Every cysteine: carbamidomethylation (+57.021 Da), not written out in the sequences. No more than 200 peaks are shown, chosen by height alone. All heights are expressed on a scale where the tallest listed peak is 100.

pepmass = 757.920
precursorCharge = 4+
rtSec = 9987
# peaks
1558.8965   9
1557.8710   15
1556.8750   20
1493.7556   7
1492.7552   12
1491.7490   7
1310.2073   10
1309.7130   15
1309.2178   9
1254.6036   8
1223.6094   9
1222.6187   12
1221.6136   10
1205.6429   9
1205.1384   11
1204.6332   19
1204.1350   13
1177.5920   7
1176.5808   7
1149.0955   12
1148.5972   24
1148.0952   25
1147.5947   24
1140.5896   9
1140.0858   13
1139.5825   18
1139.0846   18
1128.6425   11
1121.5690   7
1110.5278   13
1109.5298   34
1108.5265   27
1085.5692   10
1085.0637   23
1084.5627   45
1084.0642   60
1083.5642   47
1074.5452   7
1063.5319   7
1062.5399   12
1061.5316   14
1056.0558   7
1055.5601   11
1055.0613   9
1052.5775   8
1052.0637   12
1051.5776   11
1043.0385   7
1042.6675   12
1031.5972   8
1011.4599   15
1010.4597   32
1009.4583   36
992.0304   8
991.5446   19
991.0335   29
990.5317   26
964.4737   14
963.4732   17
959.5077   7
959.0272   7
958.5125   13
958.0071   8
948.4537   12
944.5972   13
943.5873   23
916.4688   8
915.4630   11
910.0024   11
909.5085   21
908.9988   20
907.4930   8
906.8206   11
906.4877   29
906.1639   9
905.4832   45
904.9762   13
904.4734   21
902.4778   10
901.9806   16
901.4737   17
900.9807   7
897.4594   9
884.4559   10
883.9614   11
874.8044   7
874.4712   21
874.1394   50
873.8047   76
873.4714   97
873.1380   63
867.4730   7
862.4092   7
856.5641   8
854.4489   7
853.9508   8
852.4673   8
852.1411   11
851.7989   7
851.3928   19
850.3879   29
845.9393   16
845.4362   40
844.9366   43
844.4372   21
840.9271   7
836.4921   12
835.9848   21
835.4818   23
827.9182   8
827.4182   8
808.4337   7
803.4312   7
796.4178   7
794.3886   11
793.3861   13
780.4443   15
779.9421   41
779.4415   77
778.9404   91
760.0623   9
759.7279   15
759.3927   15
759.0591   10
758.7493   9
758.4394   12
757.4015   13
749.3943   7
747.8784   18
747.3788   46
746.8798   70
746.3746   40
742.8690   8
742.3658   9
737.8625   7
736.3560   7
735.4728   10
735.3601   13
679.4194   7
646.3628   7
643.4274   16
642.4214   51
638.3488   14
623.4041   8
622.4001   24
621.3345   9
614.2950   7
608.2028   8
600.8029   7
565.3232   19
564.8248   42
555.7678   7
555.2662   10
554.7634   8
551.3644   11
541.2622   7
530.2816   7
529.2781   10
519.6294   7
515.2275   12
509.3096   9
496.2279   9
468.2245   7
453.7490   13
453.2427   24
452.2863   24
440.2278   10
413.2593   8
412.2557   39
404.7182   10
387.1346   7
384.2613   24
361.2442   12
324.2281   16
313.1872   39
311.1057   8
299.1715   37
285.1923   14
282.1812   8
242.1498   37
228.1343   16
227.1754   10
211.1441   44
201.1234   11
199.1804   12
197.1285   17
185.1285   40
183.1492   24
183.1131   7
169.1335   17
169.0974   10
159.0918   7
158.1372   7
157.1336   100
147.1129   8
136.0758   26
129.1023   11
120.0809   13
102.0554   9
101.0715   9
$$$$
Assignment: AIGAVPLIQGEYM[Oxidation]IPCEKVSTLPAITLK
Confidence: 0.99
Calculated monoisotopic mass: 3027.6389 Da; Intensity explained: 54%; Bond coverage: 17 of 27; Protein's organism: Homo sapiens; Residues the ladder does not order: A1-I2, P15-V19, S20-L22, P23-I25, T26-L27
Fragment annotation: 101.07 imm Q, 102.06 imm E, 129.10 y1-H2O, 136.08 imm Y, 147.11 y1, 157.13 a2, 158.14 a2 M+1, 169.10 internal-PA, 169.13 internal-VP-CO, 183.15 internal-PL-CO, 185.13 b2, 197.13 internal-VP, 199.18 internal-LI-CO, 211.14 internal-PL, 227.18 internal-LI, 228.13 internal-GAV, 242.15 b3, 282.18 internal-LPA, 285.19 a4, 299.17 internal-IQG, 311.11 internal-YM[Oxidation], 313.19 b4, 324.23 internal-PLI, 361.24 y3, 384.26 a5, 387.13 internal-PCE, 412.26 b5, 413.26 b5 M+1, 452.29 internal-PLIQ, 509.31 b6, 515.23 internal-PCEK, 519.63 y14+++, 614.30 internal-PCEKV, 622.40 b7, 623.40 b7 M+1, 638.35 internal-PLIQGE, 642.42 y6, 643.43 y6 M+1, 735.47 b8, 778.94 y14++, 779.44 y14++ M+1, 779.94 y14++ M+2, 780.44 y14++ M+3, 835.48 y15++, 835.98 y15++ M+1, 836.49 y15++ M+2, 873.14 y23+++, 873.47 y23+++ M+1, 873.80 y23+++ M+2, 874.14 y23+++ M+3, 906.16 y24+++, 909.00 y16++, 909.51 y16++ M+1, 910.00 y16++ M+2, 943.59 y9, 944.60 y9 M+1, 990.53 y17++, 991.03 y17++ M+1, 1031.60 b11-H2O, 1055.06 y18++, 1055.56 y18++ M+1, 1056.06 y18++ M+2, 1083.56 y19++, 1084.06 y19++ M+1, 1084.56 y19++ M+2, 1085.06 y19++ M+3, 1139.08 y20-NH3++, 1139.58 y20-NH3++ M+1, 1140.09 y20-NH3++ M+2, 1140.59 y20-NH3++ M+3, 1147.59 y20++, 1148.10 y20++ M+1, 1148.60 y20++ M+2, 1149.10 y20++ M+3, 1204.14 y21++, 1204.63 y21++ M+1, 1205.14 y21++ M+2, 1205.64 y21++ M+3, 1556.88 y14, 1557.87 y14 M+1

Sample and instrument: Species sampled: Homo sapiens. Conditions of this sample: material: prostate tissue, FFPE radical prostatectomy; extract: whole cell protein extract, FASP digest; method: super-SILAC spike-in, SAX fractionation, Q Exactive. The protease here was trypsin. Fragmentation used: HCD.